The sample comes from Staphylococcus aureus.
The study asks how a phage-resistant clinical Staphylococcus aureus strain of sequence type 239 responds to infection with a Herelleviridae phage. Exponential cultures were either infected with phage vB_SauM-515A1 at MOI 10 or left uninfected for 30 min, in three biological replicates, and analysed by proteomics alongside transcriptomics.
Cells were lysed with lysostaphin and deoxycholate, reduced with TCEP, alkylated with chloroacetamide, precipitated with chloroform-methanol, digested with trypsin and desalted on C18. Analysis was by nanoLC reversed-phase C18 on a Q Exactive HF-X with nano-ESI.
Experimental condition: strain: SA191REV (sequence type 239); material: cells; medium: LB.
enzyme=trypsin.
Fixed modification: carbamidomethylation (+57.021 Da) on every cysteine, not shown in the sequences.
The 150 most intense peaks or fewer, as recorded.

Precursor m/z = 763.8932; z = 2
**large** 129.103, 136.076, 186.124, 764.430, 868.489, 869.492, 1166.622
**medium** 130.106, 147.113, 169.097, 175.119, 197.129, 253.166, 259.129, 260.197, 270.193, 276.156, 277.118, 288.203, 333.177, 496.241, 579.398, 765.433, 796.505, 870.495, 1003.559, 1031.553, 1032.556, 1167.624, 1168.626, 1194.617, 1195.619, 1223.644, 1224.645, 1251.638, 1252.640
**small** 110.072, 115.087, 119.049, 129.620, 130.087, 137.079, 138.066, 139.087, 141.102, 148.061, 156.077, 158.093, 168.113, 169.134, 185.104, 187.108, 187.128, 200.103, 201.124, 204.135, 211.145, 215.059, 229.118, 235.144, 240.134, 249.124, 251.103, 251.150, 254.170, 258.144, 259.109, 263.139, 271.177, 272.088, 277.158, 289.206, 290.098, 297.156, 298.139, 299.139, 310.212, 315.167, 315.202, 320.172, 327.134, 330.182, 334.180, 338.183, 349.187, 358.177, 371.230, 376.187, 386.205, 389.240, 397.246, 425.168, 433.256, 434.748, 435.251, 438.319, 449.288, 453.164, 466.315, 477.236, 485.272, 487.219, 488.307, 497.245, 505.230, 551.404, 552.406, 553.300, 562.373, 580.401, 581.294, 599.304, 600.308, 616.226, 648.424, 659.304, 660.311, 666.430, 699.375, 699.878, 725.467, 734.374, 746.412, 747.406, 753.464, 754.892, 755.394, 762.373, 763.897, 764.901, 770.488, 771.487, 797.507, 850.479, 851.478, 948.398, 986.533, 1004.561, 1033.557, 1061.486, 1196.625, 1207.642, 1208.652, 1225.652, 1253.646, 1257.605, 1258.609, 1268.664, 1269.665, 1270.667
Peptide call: IRPVISSDYYGKE (high, 99%)
Mods: none
Elemental formula: C69H107N17O22
Bonds covered: 10 of 12
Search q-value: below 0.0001
Precursor neutral mass: 1525.772 Da
Peak identities: 136.076 = Y immonium | 137.079 = Y immonium isotope | 148.061 = y1 | 169.134 = int(PV-CO) | 186.124 = int(GK) | 187.128 = int(GK) isotope | 197.129 = int(PV) | 201.124 = int(IS) | 253.166 = b2-NH3 | 254.170 = b2-NH3 isotope | 258.144 = y2-H2O | 259.129 = y2-NH3 | 270.193 = b2 | 272.088 = int(SSD-H2O) | 276.156 = y2 | 277.158 = y2 isotope | 290.098 = int(SSD) | 299.139 = int(YY-CO) | 310.212 = int(PVI) | 315.167 = y3-H2O | 327.134 = int(YY) | 333.177 = y3 | 334.180 = y3 isotope | 349.187 = int(YGK) | 397.246 = int(PVIS) | 434.748 = b8++ | 435.251 = b8++ isotope | 438.319 = a4 | 449.288 = b4-NH3 | 453.164 = int(SSDY) | 466.315 = b4 | 496.241 = y4 | 497.245 = y4 isotope | 551.404 = a5 | 552.406 = a5 isotope | 562.373 = b5-NH3 | 579.398 = b5 | 580.401 = b5 isotope | 599.304 = int(PVISSD) | 600.308 = int(PVISSD) isotope | 648.424 = b6-H2O | 659.304 = y5 | 660.311 = y5 isotope | 666.430 = b6 | 725.467 = a7 | 753.464 = b7 | 754.892 = precursor-H2O++ | 755.394 = precursor-H2O++ isotope | 763.897 = precursor++ | 850.479 = b8-H2O | 851.478 = b8-H2O isotope | 868.489 = b8 | 869.492 = b8 isotope | 870.495 = b8 2nd isotope | 948.398 = y8 | 1003.559 = a9 | 1004.561 = a9 isotope | 1031.553 = b9 | 1032.556 = b9 isotope | 1033.557 = b9 2nd isotope | 1061.486 = y9 | 1166.622 = a10 | 1167.624 = a10 isotope | 1168.626 = a10 2nd isotope | 1194.617 = b10 | 1195.619 = b10 isotope | 1196.625 = b10 2nd isotope | 1223.644 = a11 | 1224.645 = a11 isotope | 1225.652 = a11 2nd isotope | 1251.638 = b11 | 1252.640 = b11 isotope | 1253.646 = b11 2nd isotope | 1257.605 = y11 | 1258.609 = y11 isotope